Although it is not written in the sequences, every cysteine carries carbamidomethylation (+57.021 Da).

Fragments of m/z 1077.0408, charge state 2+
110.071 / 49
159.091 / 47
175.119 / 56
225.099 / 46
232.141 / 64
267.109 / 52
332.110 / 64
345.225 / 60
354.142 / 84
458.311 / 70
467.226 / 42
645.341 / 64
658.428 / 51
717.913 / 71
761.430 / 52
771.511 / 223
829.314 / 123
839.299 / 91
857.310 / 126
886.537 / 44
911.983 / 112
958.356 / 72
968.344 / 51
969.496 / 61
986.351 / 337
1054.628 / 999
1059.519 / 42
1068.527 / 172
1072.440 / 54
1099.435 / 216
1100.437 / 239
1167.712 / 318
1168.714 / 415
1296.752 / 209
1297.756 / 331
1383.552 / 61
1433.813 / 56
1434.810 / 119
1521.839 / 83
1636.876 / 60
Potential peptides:
- SEDWDSHELPADITVLLGR [90%]
Modifications: none; Theoretical neutral mass: 2152.0437 Da; Precursor mass error: +10.9 ppm; Intensity explained: 86%; Cleavages seen: 12 of 18; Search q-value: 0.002; Neutral mass: 2152.067 Da
Peak assignments:
mz,ion
1054.63,y10
1168.71,y11 isotope
986.35,b8
1297.76,y12 isotope
1167.71,y11
1100.44,b9 isotope
771.51,y7
1099.44,b9
1296.75,y12
1068.53,prec-17(2+)
857.31,b7
829.31,a7
839.30,b7-18
354.14,internal SHE
958.36,a8
458.31,y4
332.11,b3
232.14,y2
345.23,y3
1433.81,y13
175.12,y1
267.11,internal HE
658.43,y6
968.34,b8-18
110.07,imm. H
159.09,imm. W
225.10,internal SH
886.54,y8
467.23,internal SHEL

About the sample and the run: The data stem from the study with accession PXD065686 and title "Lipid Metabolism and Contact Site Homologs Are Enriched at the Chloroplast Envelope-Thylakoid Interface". The sample material stems from Lathyrus oleraceus. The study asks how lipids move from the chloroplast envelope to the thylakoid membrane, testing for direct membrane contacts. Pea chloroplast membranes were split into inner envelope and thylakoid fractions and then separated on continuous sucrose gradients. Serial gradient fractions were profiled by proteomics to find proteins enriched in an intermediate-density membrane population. Pea chloroplasts were lysed, and membranes were separated on discontinuous then continuous sucrose gradients. Fractions were TCA-precipitated, gel-loaded and digested in-gel with trypsin. Peptides were run by nano-LC-MS/MS on a CSH C18 column with an Orbitrap Eclipse and searched with Mascot. The sample: material: chloroplast membrane fraction; extract: sucrose gradient membrane fraction, in-gel tryptic digest. Proteins were subjected to digestion with trypsin. The measurements were made on Orbitrap Eclipse.